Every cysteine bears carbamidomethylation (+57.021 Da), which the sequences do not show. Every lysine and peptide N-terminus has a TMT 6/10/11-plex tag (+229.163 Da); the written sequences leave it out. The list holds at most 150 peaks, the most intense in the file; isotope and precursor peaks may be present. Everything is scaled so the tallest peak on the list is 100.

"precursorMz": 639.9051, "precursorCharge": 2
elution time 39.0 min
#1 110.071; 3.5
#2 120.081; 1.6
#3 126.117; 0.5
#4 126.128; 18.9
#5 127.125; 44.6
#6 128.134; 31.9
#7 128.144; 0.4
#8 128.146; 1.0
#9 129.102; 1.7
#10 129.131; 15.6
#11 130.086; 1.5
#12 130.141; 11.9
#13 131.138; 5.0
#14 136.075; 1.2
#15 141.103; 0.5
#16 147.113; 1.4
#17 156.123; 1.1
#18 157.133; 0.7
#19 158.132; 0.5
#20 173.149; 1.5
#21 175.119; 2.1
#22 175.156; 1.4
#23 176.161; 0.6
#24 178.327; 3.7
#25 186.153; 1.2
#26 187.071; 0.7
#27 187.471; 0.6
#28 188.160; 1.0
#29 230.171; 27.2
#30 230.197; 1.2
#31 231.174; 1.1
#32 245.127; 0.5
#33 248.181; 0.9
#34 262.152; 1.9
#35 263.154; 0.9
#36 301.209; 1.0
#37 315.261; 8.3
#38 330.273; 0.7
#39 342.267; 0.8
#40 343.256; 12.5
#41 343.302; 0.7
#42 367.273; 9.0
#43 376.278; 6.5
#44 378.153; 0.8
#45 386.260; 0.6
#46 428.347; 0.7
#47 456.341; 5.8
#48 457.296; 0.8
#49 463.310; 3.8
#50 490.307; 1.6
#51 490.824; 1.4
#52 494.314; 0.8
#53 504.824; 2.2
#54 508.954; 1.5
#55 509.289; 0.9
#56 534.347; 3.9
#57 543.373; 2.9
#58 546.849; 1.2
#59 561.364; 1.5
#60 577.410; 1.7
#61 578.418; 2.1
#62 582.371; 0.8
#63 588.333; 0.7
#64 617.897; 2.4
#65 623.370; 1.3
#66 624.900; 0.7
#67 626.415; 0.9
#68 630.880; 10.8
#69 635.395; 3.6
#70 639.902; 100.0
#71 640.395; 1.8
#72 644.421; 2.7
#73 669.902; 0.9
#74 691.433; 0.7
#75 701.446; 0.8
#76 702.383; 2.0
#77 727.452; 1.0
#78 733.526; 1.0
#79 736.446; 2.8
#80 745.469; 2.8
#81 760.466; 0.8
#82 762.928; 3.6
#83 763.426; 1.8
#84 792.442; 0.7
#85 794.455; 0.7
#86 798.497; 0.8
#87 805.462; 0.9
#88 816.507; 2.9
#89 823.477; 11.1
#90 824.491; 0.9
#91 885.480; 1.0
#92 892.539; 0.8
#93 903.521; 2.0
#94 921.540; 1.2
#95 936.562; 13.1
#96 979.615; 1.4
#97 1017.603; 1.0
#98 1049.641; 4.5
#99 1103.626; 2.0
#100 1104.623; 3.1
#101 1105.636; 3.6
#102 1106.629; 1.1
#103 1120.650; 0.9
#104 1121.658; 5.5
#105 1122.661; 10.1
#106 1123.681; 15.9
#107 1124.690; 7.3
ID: IISTTASK (confidence 0.99)
PTMs: only the fixed ones | Monoisotopic mass: 1277.7960 Da | Explained intensity: 49% | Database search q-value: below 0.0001 | Taxon: Homo sapiens | Observed mass: 1277.796 Da | Order not fixed by the main ion series: none
Assignments: y1 = 376.278 | y2 = 463.310 | y3 = 534.347 | y4 = 635.395 | y5 = 736.446 | y6 = 823.477 | y7 = 936.562 | b1 = 343.256 | b2 = 456.341 | b3 = 543.373 | b4 = 644.421 | b5 = 745.469 | b6 = 816.507 | y6-H2O = 805.462 | b4-H2O = 626.415 | b5-H2O = 727.452 | b6-H2O = 798.497 | a1 = 315.261 | a2 = 428.347 | tag ion = 230.171 | reporter = 126.117 | reporter = 126.128 | reporter = 127.125 | reporter = 128.134 | reporter = 129.131 | reporter = 130.141 | reporter = 131.138 | tag ion 13C = 231.174

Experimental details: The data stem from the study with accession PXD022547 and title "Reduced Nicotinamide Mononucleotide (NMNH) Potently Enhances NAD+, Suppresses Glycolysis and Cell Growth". Sample source (organism): Homo sapiens. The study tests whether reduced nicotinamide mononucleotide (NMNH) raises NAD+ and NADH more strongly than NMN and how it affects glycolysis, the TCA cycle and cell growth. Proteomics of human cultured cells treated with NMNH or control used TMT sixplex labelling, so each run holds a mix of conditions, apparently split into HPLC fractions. Sample conditions: material: cultured cells. The digesting enzyme was trypsin. The instrument in this experiment was Orbitrap Fusion Lumos; ions were fragmented by HCD.